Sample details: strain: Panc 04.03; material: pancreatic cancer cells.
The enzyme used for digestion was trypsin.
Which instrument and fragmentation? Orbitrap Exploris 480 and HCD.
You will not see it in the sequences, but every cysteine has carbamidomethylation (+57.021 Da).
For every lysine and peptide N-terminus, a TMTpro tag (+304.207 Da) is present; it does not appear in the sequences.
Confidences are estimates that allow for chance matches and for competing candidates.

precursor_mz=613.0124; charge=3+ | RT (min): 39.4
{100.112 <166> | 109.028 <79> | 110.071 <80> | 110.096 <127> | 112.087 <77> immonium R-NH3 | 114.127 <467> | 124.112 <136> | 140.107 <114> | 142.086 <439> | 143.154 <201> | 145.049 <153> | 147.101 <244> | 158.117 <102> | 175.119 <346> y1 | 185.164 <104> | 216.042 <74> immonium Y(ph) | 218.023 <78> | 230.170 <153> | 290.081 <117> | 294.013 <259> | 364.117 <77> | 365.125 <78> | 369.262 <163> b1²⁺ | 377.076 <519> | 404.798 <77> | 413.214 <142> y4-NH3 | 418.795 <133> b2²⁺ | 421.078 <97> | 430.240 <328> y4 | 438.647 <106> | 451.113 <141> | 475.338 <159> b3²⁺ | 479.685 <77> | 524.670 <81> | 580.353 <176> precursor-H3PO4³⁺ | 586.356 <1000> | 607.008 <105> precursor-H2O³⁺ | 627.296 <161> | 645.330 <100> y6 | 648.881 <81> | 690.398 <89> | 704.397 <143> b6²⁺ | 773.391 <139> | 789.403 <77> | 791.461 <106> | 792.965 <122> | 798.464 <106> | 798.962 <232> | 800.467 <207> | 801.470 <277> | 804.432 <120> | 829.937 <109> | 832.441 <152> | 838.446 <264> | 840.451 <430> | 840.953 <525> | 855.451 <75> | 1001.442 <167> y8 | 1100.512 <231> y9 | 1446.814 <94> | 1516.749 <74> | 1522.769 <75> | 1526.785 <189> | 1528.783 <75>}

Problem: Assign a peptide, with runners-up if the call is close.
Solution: {"KVIY(ph)SQPSAR": 0.99}

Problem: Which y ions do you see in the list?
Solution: y1, y4, y6, y8 and y9.

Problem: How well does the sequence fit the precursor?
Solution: theoretical_mz=613.0125; error=-0.1 ppm.

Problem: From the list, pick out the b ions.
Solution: b1, b2, b3 and b6.